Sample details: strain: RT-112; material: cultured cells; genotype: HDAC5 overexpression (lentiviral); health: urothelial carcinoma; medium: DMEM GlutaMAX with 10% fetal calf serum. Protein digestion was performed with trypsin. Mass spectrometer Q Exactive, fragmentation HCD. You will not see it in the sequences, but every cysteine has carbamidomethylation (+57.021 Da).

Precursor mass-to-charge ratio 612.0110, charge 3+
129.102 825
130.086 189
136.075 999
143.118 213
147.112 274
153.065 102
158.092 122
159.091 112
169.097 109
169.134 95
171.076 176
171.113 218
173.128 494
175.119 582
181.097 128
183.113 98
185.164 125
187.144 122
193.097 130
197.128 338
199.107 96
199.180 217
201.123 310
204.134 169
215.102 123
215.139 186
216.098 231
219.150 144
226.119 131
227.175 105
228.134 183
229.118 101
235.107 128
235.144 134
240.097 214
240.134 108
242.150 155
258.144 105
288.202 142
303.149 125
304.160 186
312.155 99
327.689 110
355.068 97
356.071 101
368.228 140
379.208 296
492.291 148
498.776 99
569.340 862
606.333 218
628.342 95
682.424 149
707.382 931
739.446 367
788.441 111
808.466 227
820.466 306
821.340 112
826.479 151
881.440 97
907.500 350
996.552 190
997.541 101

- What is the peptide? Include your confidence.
  RLIADLGSTSITNLGFR
Est. probability: 0.99

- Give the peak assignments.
  y1-NH3: 158.092
y1: 175.119
b4-NH3++: 219.150
int(LGS-H2O): 240.134
int(LGS): 258.144
y3: 379.208
y4: 492.291
b10-H2O++: 498.776
b5: 569.340
y5: 606.333
b6: 682.424
y6: 707.382
b7: 739.446
b8-H2O: 808.466
y7: 820.466
b8: 826.479
y8: 907.500
b10-H2O: 996.552